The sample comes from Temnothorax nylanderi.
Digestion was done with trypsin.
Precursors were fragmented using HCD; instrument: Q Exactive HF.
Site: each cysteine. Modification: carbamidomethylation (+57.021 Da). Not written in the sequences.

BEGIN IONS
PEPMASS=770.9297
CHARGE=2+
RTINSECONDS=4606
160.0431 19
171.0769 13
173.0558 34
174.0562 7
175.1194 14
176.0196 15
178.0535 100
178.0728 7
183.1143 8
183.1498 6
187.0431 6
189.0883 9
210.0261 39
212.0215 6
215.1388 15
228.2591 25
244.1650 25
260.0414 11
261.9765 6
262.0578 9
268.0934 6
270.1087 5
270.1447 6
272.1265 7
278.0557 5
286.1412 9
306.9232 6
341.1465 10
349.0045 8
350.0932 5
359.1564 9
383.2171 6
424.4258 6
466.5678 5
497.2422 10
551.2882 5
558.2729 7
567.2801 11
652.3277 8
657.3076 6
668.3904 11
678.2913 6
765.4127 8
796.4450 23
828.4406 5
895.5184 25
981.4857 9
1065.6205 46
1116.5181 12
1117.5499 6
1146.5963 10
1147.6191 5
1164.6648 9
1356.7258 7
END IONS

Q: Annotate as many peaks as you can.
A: 175.1194 y1 +R, 383.2171 y3 +AH, 668.3904 y6 +ALT, 796.4450 y7 +Q, 895.5184 y8 +V, 1065.6205 y10 +GL, 189.0883 b2 +ST, 171.0769 b2-H2O, 272.1265 b3-H2O, 359.1564 b4-H2O

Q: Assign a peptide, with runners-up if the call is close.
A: STTSVGLVQALTAHR
How sure: high
Other candidates: n/a

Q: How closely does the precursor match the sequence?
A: Error in ppm: +5.2 (calculated m/z 770.9257).

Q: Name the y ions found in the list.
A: y1, y3, y6, y7, y8 and y10.